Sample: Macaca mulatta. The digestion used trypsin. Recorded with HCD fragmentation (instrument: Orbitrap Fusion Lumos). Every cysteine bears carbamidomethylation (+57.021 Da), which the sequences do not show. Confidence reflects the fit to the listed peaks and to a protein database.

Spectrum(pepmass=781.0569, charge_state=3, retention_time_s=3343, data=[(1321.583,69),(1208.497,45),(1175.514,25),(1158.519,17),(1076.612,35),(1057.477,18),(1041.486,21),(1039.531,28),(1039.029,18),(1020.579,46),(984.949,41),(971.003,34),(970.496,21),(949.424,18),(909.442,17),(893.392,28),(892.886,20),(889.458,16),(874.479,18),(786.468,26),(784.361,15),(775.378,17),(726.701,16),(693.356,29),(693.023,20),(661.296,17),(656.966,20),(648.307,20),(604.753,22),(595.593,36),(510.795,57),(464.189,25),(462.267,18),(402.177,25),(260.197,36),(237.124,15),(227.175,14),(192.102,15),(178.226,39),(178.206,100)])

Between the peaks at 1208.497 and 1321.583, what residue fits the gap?
The gap amounts to 113.086; the matching residue is leucine or isoleucine (L/I) at residue mass 113.084.

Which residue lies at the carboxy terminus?
That is lysine (K).

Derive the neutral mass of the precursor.
Taking the proton mass 1.00728 off the m/z and then multiplying by 3 gives 2340.149 Da.

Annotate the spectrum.
260.197 -> y2 +LK, 786.468 -> y7, 462.267 -> y8++ +H, 1020.579 -> y9 +P, 510.795 -> y9++, 970.496 -> y16++, 1039.029 -> y17++ +H, 693.023 -> y17+++, 726.701 -> y18+++ +T, 402.177 -> b3 +YTH, 1208.497 -> b9, 604.753 -> b9++, 1321.583 -> b10 +I, 661.296 -> b10++, 892.886 -> b14++, 949.424 -> b15++ +I, 984.949 -> b16++ +A, 1041.486 -> b17++ +L, 237.124 -> a2, 775.378 -> parent-NH3+++, 227.175 -> int LL, 464.189 -> int PHND, 648.307 -> int PHNDIA, 693.356 -> y17+++ 13C, 893.392 -> b14++ 13C, 971.003 -> y16++ 13C, 1039.531 -> y17++ 13C

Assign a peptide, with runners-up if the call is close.
YTHYNERDEIPHNDIALLK (99%)